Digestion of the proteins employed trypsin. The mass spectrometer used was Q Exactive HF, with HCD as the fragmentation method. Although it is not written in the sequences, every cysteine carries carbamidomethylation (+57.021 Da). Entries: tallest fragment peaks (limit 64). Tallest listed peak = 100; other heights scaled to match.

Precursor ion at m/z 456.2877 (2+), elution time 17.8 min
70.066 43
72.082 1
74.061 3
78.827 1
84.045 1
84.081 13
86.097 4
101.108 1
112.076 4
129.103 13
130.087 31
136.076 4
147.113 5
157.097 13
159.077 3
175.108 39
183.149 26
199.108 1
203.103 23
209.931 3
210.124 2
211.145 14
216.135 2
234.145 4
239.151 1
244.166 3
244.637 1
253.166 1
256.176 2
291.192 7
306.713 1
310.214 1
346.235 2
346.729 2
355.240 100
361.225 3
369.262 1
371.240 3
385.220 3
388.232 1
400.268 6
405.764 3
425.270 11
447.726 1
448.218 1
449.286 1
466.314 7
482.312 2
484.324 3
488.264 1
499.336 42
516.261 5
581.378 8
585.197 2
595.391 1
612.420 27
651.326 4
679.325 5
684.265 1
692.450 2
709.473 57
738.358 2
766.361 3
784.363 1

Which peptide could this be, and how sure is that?
TTPLVRPK [firm]

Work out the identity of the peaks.
immonium P = 70.066, immonium V = 72.082, a(1) = 74.061, immonium K-NH3 = 84.081, immonium L/I = 86.097, immonium K = 101.108, y(1)-H2O = 129.103, y(1)-NH3 = 130.087, y(1) = 147.113, a(2) = 175.108, int(PL-CO) = 183.149, int(TP) = 199.108, b(2) = 203.103, int(PL) = 211.145, y(2) = 244.166, int(VR) = 256.176, y(5)^2+ = 306.713, int(PLV) = 310.214, y(6)-NH3^2+ = 346.729, y(6)^2+ = 355.240, int(LVR) = 369.262, y(3) = 400.268, y(7)^2+ = 405.764, int(PLVR) = 466.314, y(4)-NH3 = 482.312, y(4) = 499.336, y(5)-NH3 = 595.391, y(5) = 612.420, y(6)-NH3 = 692.450, y(6) = 709.473
Another precursor seems to contribute: IRDMYSK (2+), giving y(2) = 234.145, b(3) = 385.220, b(4) = 516.261, b(5) = 679.325, b(6) = 766.361